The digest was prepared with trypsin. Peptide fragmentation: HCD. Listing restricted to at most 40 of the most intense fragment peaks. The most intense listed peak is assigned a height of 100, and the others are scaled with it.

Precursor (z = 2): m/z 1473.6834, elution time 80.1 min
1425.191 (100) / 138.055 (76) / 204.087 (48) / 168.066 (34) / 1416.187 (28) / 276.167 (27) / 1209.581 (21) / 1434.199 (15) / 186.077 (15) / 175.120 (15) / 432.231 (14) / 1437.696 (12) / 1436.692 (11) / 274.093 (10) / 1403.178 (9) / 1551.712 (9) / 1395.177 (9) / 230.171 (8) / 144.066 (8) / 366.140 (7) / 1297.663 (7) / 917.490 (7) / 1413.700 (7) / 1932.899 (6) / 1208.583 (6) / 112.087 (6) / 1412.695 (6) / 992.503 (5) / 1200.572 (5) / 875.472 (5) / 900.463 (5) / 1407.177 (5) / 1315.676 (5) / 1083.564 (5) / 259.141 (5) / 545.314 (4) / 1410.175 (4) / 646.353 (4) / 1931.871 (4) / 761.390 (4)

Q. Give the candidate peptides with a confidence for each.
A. [TMT6plex]-SDISERPS[Phospho]VDDVESETGSTGALETR
Chance of being right: 0.99
Alternative assignments: none

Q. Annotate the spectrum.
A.
- 112.09: immonium R-NH3
- 175.12: y1
- 230.17: intact tag
- 259.14: y2-NH3
- 276.17: y2
- 432.23: b2
- 545.31: b3
- 646.35: y6
- 761.39: b5
- 900.46: b6-NH3
- 917.49: b6
- 992.50: y10
- 1083.56: b8-H3PO4
- 1208.58: y12
- 1297.66: b10-H3PO4
- 1412.70: b11-H3PO4
- 1413.70: b11-H3PO4 M+1
- 1436.69: y14
- 1437.70: y14 M+1
- 1551.71: y15
- 1931.87: y19-H3PO4

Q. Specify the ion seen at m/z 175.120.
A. Ion: y1. m/z: 175.120. Corresponds to the last residue (R), charge 1+.

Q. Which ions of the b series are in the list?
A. b2, b3, b5 and b6.